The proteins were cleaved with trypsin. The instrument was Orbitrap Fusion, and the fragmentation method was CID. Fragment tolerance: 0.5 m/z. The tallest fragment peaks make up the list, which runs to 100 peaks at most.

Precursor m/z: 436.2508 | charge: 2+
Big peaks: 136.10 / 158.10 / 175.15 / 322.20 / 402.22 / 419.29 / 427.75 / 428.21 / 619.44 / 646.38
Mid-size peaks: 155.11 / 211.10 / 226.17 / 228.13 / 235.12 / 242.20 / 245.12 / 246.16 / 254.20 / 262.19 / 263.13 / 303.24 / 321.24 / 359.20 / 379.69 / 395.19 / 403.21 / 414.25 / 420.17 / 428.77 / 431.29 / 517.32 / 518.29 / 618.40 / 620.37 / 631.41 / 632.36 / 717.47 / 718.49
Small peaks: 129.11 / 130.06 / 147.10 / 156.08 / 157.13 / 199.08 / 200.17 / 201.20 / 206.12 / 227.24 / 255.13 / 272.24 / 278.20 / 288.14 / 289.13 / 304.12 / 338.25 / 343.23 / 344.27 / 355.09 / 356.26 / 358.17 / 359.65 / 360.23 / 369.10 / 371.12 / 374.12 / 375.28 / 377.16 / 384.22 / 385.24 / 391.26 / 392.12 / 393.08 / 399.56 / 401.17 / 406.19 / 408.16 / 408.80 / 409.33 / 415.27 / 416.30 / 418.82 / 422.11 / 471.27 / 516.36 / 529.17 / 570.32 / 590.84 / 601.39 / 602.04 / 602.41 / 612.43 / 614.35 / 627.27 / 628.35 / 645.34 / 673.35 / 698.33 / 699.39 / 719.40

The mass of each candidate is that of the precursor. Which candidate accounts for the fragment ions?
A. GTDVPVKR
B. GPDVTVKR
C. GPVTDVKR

Choose C, GPVTDVKR.

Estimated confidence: confident, 99%
Fragment ions: {"b2": 155.11, "y1-18": 157.13, "y1-17": 158.10, "y1": 175.15, "a3": 226.17, "b3": 254.20, "y2": 303.24, "y6^2": 359.20, "y3-17": 385.24, "y3": 402.22, "y3 13C": 403.21, "precursor-17^2": 428.21, "y4": 517.32, "y5-17": 601.39, "y5": 618.40, "y6": 717.47}